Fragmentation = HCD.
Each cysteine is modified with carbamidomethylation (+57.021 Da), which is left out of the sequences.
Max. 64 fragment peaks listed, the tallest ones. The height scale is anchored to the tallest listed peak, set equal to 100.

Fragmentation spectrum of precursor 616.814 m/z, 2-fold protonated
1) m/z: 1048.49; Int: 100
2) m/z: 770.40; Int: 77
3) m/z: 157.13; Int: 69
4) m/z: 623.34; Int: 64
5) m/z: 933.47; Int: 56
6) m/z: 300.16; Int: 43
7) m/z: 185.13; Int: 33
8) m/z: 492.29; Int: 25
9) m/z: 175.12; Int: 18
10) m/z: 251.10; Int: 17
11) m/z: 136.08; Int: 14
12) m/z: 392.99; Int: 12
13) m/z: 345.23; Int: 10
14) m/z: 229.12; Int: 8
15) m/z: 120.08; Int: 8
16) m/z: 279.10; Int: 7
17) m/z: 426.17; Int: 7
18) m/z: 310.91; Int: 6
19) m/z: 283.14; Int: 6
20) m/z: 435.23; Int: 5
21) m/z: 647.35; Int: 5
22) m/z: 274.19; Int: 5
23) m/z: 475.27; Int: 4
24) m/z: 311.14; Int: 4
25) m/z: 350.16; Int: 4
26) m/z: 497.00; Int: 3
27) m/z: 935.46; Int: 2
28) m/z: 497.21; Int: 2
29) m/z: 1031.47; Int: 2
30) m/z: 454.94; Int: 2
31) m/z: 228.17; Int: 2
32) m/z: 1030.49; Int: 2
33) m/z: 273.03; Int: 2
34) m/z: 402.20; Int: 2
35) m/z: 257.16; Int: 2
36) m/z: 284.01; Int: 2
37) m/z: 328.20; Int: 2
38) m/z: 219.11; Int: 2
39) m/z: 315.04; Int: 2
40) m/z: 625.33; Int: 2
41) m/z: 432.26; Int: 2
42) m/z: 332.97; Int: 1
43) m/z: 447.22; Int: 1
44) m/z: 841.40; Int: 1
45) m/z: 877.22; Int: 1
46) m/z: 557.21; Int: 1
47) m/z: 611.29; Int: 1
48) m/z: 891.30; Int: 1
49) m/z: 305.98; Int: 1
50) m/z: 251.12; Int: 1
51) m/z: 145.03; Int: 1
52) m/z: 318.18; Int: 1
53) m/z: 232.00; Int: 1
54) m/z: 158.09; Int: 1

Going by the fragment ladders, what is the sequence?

Since the precursor at m/z 616.814 has charge 2+, its neutral mass is 1231.613 Da.

Here is the y series, read from the C-terminus and starting from water plus a proton (19.018):
y1 175.12: +156.10 = R
y2 274.19: +99.07 = V
y3 345.23: +71.04 = A
y4 492.29: +147.06 = F
y5 623.34: +131.05 = M
y6 770.40: +147.06 = F
y7 933.47: +163.07 = Y
y8 1048.49: +115.02 = D
The last y ion falls 184.13 short of MH+, which corresponds to perhaps A + L/I (order unknown)

Stepping through the b ions from the N-terminus, beginning from a proton (1.007):
b2 185.13: +184.12 = perhaps A + L/I (order unknown)
b3 300.16: +115.03 = D

Reading, N- to C-terminus: (184.12 Da)DYFMFAVR (unresolved stretches are given as masses).

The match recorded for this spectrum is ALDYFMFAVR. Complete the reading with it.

AL accounts for the 184.12 gap (calc. 184.121).
Its calculated mass is 1231.606 Da, and the precursor gives 1231.613.

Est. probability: 99%
Peaks accounted for: [(120.08, "Imm-F"), (136.08, "Imm-Y"), (157.13, "a2"), (158.09, "y1-NH3"), (175.12, "y1"), (185.13, "b2"), (219.11, "int. FA"), (229.12, "int. LD"), (251.10, "int. DY-CO"), (257.16, "y2-NH3"), (274.19, "y2"), (279.10, "int. DY"), (283.14, "int. YF-CO"), (300.16, "b3"), (311.14, "int. YF"), (328.20, "y3-NH3"), (345.23, "y3"), (426.17, "int. DYF"), (475.27, "y4-NH3"), (492.29, "y4"), (623.34, "y5"), (770.40, "y6"), (933.47, "y7"), (1030.49, "y8-H2O"), (1031.47, "y8-NH3"), (1048.49, "y8")]